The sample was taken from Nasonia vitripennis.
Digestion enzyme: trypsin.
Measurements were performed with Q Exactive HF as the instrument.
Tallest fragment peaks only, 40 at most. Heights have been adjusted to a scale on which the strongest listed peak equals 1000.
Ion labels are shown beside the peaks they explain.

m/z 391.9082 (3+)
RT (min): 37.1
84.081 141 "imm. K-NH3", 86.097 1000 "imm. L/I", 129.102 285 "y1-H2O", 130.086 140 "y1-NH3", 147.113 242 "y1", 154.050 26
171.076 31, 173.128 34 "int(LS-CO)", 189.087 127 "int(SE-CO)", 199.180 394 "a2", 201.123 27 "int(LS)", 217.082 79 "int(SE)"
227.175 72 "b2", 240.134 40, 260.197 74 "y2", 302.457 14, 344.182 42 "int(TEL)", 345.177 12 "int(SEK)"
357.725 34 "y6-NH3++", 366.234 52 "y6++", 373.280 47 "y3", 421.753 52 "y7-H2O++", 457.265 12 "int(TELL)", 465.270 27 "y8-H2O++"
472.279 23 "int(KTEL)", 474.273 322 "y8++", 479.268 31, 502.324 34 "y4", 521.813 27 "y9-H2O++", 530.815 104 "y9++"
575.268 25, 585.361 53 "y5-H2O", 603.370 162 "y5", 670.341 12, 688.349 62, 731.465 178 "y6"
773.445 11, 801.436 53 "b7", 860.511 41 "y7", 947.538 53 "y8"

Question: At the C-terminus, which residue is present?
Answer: That is lysine (K).

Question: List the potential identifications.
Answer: LLSEKTELLK (99%)

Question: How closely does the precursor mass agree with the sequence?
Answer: The m/z should be 391.9078 in theory, so the error is +1.0 ppm.